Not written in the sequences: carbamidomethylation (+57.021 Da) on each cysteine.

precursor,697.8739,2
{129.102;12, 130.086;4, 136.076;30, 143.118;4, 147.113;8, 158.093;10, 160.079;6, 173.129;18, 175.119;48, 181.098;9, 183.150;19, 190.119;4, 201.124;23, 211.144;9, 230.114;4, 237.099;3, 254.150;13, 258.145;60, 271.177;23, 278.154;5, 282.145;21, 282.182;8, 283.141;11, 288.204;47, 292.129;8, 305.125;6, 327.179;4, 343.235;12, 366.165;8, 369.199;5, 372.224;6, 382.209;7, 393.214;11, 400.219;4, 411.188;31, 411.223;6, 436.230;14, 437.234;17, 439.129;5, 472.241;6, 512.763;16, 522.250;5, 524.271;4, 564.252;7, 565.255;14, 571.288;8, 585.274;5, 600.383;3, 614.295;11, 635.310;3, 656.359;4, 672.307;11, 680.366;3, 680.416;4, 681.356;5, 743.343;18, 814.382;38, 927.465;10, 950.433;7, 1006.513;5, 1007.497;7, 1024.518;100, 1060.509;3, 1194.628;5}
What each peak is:
- y1, 175.119
- y3, 369.199
- y5, 585.274
- y6, 672.307
- y7, 743.343
- y8, 814.382
- y9, 927.465
- y10, 1024.518
- y10++, 512.763
- y12, 1194.628
- b2, 201.124
- b3, 258.145
- y1-NH3, 158.093
- y10-H2O, 1006.513
- y10-NH3, 1007.497
- a2, 173.129
- internal-LP-CO, 183.150
- internal-LP, 211.144
- internal-AAS, 230.114
- internal-PIA, 282.182
First choice: SLGLPIAASSEGHR
Reliability: very high
PTMs: none
Calculated monoisotopic mass: 1393.7314 Da
Precursor error: +1.3 ppm
Cleavages seen: 10 of 13
Precursor neutral mass: 1393.733 Da
Stretches of unproven order: S1-L2, S10-E11, G12-H13

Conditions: The sample analysed here came from Homo sapiens. Sample details: clinical group: histologically normal; time: adult; material: CD4+ T cells; extract: basic reversed-phase peptide fractionation; method: basic reversed-phase fractionation, LTQ Orbitrap Elite; fraction: 22. Peptides were generated by digestion with trypsin. Peptides were fragmented with HCD.